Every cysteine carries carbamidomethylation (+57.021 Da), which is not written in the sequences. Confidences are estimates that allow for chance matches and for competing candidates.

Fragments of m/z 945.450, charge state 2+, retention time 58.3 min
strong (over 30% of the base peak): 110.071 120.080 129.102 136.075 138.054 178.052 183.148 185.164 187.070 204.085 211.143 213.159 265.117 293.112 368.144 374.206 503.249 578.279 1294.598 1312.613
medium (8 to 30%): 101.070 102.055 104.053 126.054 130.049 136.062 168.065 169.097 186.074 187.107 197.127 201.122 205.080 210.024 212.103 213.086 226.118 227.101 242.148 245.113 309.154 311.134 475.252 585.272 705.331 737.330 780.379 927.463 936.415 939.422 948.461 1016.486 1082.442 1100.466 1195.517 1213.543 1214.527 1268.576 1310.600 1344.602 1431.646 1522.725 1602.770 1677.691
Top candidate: IVMDSGDGVTHTVPIYEG
Probability: 0.90
Runners-up: none close
Mods: none
Formula: C82H128N20O29S
Monoisotopic mass: 1888.8877 Da
Matched intensity: 45%
Bonds covered: 8 of 17
Precursor neutral mass: 1888.885 Da
Order not fixed by the main ion series: I1-V2, M3-D4, S5-V9, T10-T12, E17-G18
Peak identities:
* 578.279 = y5
* 185.164 = a2
* 136.075 = immonium Y
* 213.159 = b2
* 368.144 = y3
* 1312.613 = b13
* 503.249 = int. PIYE
* 187.070 = y2-H2O
* 374.206 = int. PIY
* 1294.598 = b13-H2O
* 110.071 = immonium H
* 1213.543 = b12
* 1195.517 = b12-H2O
* 104.053 = immonium M
* 102.055 = immonium E
* 1016.486 = y9
* 705.331 = b14 2+
* 205.080 = y2
* 585.272 = b6-H2O
* 1431.646 = y14

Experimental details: The material is from Mus musculus. The analysis was done without digesting the sample with a protease. Acquisition was done on Q Exactive.